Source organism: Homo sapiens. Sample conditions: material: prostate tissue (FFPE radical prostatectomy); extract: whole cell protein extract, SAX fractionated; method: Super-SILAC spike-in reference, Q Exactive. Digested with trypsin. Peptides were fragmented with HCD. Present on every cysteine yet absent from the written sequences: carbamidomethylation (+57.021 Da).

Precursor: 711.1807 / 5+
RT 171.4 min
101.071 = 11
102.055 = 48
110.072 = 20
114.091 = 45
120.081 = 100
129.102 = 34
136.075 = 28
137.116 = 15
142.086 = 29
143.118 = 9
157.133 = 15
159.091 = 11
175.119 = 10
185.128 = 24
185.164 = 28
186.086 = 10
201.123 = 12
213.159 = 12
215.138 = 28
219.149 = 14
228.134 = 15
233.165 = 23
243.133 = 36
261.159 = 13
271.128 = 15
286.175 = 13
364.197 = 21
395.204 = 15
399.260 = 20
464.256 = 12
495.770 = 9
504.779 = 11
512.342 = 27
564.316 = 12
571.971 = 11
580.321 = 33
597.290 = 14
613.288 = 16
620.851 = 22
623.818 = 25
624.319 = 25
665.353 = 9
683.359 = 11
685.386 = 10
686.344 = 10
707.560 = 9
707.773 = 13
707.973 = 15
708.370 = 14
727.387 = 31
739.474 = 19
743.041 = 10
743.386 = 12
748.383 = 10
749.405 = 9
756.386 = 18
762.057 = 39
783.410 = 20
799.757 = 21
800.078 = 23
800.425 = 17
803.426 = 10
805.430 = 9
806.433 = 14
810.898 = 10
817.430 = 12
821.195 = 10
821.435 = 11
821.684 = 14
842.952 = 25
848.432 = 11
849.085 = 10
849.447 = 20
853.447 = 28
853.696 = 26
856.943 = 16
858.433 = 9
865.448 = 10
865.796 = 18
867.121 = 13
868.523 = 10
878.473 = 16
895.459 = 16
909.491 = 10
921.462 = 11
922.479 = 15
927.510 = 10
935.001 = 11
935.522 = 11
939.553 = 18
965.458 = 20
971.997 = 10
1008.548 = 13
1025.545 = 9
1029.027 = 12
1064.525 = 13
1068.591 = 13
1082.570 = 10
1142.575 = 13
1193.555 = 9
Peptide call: [Acetyl]-VEADRPGKLFIGGLNTETNEKALETVFGKYGR (confidence 99%)
Calculated mass: 3550.8420 Da
Mass error: +7.1 ppm
Intensity explained: 44%
Organism: Homo sapiens
Neutral mass: 3550.867 Da
Assignments:
102.055  imm. E
114.091  a1
120.081  imm. F
136.075  imm. Y
142.086  b1
175.119  y1
228.134  internal-IGG
243.133  y6^3
271.128  b2
364.197  y6^2
395.204  y3
464.256  y8^2
495.770  b9-H2O^2
504.779  b9^2
580.321  y5
613.288  b5
683.359  b13-NH3^2
686.344  y18^3
707.560  p-H2O^5
707.773  p-NH3^5
707.973  p-NH3^5+i
727.387  y6
743.041  y20^3
749.405  y13^2
762.057  y21^3
799.757  y22^3
805.430  b15^2
806.433  y14^2
848.432  y15-NH3^2
856.943  y15^2
895.459  b8
909.491  y8-H2O
921.462  y16^2
927.510  y8
971.997  y17^2
1008.548  b9
1029.027  y18^2
1142.575  y21^2